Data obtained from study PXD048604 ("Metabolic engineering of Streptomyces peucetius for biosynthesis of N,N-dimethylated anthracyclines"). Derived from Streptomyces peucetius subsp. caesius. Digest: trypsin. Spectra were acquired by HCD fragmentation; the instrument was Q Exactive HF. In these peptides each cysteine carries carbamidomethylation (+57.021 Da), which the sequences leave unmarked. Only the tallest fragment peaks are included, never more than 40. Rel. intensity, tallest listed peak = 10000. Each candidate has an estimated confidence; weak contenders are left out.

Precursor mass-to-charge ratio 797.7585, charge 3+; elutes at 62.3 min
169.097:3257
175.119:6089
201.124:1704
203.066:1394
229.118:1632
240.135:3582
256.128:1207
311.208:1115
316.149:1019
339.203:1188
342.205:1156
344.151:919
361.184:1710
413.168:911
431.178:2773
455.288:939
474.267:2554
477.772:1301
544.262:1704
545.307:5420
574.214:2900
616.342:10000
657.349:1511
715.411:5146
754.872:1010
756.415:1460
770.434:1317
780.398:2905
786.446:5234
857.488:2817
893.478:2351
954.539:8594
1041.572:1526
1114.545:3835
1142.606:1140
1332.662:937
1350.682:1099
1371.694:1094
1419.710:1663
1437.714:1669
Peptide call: SDLDLLLLHDGSASPAAVAAIADR 99%
Modifications: none | Chemical formula: C103H171N29O36 | Monoisotopic mass: 2390.2442 Da | Intensity explained: 82% | Cleavages seen: 18 of 23 | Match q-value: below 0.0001 | Source protein: Bifunctional uridylyltransferase/uridylyl-removing enzyme (glnD, A0ABY6ID73) | Location: 80-103 | Protein's organism: Streptomyces peucetius
Annotation:
169.097:3257 <internal PA>
175.119:6089 <y1>
201.124:1704 <internal DL-CO>
203.066:1394 <b2>
229.118:1632 <internal DL>
240.135:3582 <internal PAA>
256.128:1207 <internal ASP>
311.208:1115 <n/a>
316.149:1019 <b3>
339.203:1188 <internal PAAV>
342.205:1156 <internal LDL>
344.151:919 <n/a>
361.184:1710 <y3>
413.168:911 <b4-H2O>
431.178:2773 <b4>
455.288:939 <internal LDLL>
474.267:2554 <y4>
477.772:1301 <y10²⁺>
544.262:1704 <b5>
545.307:5420 <y5>
574.214:2900 <n/a>
616.342:10000 <y6>
657.349:1511 <b6>
715.411:5146 <y7>
754.872:1010 <y16²⁺>
756.415:1460 <n/a>
770.434:1317 <b7>
780.398:2905 <n/a>
786.446:5234 <y8>
857.488:2817 <y9>
893.478:2351 <n/a>
954.539:8594 <y10>
1041.572:1526 <y11>
1114.545:3835 <n/a>
1142.606:1140 <n/a>
1332.662:937 <n/a>
1350.682:1099 <b13>
1371.694:1094 <y15>
1419.710:1663 <b14-H2O>
1437.714:1669 <b14>